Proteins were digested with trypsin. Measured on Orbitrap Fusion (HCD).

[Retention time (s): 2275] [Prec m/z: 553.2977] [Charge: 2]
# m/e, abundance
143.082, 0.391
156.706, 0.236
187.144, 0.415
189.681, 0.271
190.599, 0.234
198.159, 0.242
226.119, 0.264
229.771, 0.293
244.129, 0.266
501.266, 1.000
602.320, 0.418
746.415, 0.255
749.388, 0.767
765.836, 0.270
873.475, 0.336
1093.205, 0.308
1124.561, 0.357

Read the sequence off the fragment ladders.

The precursor ion (m/z 553.2977, charge 2+) has a neutral mass of 1104.581 Da.

Take water plus a proton (19.018) as the start and read the y series from the C-terminus:
y(n) 501.266: +482.248 = residues left unassigned
y(n) 602.320: +101.054 = T
y(n) 749.388: +147.068 = F
How far from the last y ion to MH+? 356.20 = residues left unassigned

We read the b series from the N-terminus, starting from a proton (1.007):
b2 143.082: +142.075 = possibly A + A
b3 244.129: +101.047 = T

Between the cleavages of b 244.129 and y 749.388, by the precursor mass: 113.08 = L/I

Sequence with mass gaps: <gap 142.075>TLFT<gap 482.248>. I and L are not distinguished.

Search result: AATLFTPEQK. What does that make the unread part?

142.075 = AA (calculated 142.074)
482.248 = PEQK (calculated 482.249)
Whole peptide: calculated 1104.582 Da, measured 1104.581.

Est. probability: 99%
Annotation:
501.27 → y4+
602.32 → y5+ +T
749.39 → y6+ +F
143.08 → b2+ +AA
244.13 → b3+ +T
226.12 → b3-H2O+